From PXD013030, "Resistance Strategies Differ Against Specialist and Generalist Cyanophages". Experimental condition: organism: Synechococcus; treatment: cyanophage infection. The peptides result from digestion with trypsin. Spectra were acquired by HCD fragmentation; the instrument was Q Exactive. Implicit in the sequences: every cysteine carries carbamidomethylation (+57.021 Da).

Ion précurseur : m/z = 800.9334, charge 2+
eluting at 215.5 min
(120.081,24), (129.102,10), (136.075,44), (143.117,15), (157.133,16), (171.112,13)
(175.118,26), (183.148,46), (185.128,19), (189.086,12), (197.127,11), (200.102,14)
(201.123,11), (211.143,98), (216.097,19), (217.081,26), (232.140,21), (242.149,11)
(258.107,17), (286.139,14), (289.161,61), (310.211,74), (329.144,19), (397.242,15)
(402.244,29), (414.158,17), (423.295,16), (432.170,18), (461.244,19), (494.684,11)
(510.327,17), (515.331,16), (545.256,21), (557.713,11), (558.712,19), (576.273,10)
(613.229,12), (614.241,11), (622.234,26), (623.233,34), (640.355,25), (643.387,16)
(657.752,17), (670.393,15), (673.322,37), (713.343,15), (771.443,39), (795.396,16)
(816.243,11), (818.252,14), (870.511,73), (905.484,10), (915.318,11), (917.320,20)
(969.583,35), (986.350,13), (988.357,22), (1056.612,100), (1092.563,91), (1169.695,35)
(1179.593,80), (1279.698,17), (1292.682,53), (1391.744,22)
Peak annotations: y(1) at 175.12 | a(2) at 189.09 | b(2) at 217.08 | y(2) at 232.14 | y(3) at 289.16 | y(4) at 402.24 | b(4)-H2O at 414.16 | b(4) at 432.17 | y(5) at 515.33 | b(5) at 545.26 | y(6) at 643.39 | b(7)-H2O at 713.34 | y(7) at 771.44 | y(8) at 870.51 | y(9) at 969.58 | y(10) at 1056.61 | y(11) at 1169.70
Candidate peptides:
  DTSQLSVVQQLIGGR, probability 0.99
Modified residues: none | Molecular formula: C67H117N21O24 | Precursor mass error: -3.6 ppm | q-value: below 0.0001